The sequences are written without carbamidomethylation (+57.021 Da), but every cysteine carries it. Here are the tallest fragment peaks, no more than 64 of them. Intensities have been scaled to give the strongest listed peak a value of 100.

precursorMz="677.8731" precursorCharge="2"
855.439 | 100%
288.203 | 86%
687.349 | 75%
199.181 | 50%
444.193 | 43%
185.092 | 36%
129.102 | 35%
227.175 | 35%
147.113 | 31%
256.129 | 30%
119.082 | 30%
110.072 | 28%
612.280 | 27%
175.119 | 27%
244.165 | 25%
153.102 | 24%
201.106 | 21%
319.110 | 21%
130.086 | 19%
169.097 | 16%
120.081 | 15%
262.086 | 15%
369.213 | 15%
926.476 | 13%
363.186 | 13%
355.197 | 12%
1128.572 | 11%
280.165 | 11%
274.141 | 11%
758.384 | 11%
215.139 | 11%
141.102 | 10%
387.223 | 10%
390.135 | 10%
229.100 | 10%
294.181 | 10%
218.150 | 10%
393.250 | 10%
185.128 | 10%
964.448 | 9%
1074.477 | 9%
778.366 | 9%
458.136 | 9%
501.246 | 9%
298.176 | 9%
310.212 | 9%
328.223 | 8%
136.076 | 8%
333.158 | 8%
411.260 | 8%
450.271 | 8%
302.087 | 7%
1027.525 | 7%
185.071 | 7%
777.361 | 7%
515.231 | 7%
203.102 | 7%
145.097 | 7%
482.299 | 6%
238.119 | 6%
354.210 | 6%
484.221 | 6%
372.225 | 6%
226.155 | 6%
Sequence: LLTTAPAPSMQPK (prob. 0.99)
Chemical formula: C60H103N15O18S; Precursor mass error: -0.7 ppm; Share of listed intensity explained: 52%; Measured neutral mass: 1353.732 Da; Order not fixed by the main ion series: P8-M10
Fragment ions: 129.10 = y1-H2O; 130.09 = y1-NH3; 147.11 = y1; 199.18 = a2; 226.16 = y2-H2O; 227.18 = b2; 238.12 = APS-H2O internal; 244.17 = y2; 256.13 = APS internal; 274.14 = TTA internal; 310.21 = b3-H2O; 328.22 = b3; 355.20 = y3-NH3; 372.23 = y3; 387.22 = LTTA internal; 411.26 = b4-H2O; 444.19 = PSMQ internal; 482.30 = b5-H2O; 484.22 = PAPSM internal; 612.28 = PAPSMQ internal; 687.35 = y6; 758.38 = y7; 855.44 = y8; 926.48 = y9; 1027.53 = y10; 1128.57 = y11

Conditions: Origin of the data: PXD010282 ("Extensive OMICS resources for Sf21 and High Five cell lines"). Species in the dataset: Spodoptera frugiperda and Trichoplusia ni. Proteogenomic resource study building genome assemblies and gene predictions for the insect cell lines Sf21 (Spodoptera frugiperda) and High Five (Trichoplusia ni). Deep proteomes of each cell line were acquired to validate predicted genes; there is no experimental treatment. Sample details: strain: Sf21; material: cells; extract: tryptic peptides, high pH reversed-phase prefractionated; method: MaxQuant Andromeda peak list, HCD FTMS. Protein cleavage by trypsin. Multiply charged fragments may be listed at their singly charged m/z, since the data were charge-deconvoluted.